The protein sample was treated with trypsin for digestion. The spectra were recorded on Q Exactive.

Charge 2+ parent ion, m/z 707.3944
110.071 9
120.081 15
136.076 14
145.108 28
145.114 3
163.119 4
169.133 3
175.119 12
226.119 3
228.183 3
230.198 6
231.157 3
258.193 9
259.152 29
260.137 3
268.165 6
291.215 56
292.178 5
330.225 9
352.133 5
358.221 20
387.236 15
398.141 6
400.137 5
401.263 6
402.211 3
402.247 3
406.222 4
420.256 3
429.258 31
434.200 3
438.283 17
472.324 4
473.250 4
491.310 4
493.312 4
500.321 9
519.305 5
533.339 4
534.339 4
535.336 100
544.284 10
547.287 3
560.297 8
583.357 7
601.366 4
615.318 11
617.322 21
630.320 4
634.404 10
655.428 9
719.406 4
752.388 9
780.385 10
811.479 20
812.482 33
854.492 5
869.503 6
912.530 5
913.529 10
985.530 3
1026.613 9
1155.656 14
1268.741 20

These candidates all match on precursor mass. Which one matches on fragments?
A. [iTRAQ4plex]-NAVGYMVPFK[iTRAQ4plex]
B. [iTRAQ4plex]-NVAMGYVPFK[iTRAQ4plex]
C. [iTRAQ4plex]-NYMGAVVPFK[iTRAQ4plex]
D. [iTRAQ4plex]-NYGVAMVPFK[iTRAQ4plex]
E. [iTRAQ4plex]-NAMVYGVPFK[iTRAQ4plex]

Candidate B.

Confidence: 99%
Ions assigned:
y1 +K[iTRAQ4plex]	291.215
y2 +F	438.283
y3 +P	535.336
y4 +V	634.404
y6 +GY	854.492
y7 +M	985.530
b1 +[iTRAQ4plex]-N	259.152
b2 +V	358.221
b3 +A	429.258
b4 +M	560.297
b5 +G	617.322
b6 +Y	780.385
a1	231.157
a2	330.225
a3	401.263
a6	752.388
internal MGY	352.133
immonium F	120.081
immonium Y	136.076
whole tag	145.108